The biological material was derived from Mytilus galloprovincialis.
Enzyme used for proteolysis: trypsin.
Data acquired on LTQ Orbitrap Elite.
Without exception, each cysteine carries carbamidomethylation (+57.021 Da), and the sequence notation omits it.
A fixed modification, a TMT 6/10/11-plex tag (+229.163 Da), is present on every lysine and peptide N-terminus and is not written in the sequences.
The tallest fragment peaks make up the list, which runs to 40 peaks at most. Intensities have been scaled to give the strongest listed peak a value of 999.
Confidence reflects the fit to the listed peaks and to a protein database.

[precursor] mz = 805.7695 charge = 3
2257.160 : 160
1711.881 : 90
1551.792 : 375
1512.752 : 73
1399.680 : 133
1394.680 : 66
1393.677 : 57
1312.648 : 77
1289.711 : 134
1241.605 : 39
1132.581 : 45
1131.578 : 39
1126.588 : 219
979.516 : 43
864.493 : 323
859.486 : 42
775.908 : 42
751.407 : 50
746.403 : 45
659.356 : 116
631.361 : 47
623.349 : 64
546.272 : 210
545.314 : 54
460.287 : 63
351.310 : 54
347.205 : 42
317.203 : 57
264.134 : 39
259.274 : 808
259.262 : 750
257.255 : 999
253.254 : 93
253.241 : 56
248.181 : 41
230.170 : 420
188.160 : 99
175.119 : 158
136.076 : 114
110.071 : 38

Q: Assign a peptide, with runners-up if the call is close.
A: SNDKLSADFDIQYLTAR
Posterior probability: 99%

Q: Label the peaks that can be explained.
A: 175.119 y1+, 347.205 y3+, 460.287 y4+, 623.349 y5+, 751.407 y6+, 864.493 y7+, 979.516 y8+, 1126.588 y9+, 1241.605 y10+, 1312.648 y11+, 1399.680 y12+, 1512.752 y13+, 317.203 b1+, 546.272 b3+, 1289.711 b8+, 1551.792 b10+, 136.076 immonium Y, 230.170 cleaved tag

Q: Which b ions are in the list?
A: b1, b3, b8 and b10.

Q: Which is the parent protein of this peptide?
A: VWFD domain-containing protein (MGAL_10B086551, A0A8B6HLW0), residues 414 to 430; the same sequence is also encoded elsewhere (other genes: 1).

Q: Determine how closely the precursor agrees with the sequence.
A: Since the calculated m/z is 805.7689, the error works out to +0.8 ppm.